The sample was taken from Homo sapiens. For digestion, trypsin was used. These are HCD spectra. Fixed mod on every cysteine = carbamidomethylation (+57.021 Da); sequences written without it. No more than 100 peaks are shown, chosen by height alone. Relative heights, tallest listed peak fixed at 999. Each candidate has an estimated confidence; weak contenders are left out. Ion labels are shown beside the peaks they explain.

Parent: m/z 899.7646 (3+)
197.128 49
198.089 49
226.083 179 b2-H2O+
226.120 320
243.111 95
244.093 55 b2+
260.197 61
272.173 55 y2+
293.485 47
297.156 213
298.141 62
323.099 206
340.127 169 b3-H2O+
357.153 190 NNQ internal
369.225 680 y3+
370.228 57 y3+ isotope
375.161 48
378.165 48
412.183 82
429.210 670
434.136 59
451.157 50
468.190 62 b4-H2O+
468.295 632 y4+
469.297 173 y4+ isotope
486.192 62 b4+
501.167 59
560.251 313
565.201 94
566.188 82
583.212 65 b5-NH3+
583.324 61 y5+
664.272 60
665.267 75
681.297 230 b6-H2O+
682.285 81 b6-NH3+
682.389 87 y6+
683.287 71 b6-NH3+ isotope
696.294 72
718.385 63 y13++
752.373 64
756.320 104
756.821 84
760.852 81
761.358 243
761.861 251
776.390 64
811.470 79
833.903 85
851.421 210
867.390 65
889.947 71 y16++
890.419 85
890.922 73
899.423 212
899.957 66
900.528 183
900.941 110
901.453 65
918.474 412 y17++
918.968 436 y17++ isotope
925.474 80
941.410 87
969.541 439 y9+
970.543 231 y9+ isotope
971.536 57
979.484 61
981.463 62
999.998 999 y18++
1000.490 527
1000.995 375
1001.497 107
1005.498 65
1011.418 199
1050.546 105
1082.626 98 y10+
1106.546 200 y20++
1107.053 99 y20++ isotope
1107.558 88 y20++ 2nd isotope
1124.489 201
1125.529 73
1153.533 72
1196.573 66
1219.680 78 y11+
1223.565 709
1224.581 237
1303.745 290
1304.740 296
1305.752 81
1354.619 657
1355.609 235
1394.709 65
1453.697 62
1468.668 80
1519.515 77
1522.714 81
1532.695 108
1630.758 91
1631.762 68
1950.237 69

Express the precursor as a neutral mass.
Multiplying (m/z − 1.00728) by 3 gives a neutral mass of 2696.272 Da.

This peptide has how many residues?
24 residues long.

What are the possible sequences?
ENNQNVYGLDDSEHISSIVDVPPR (firm, 99%)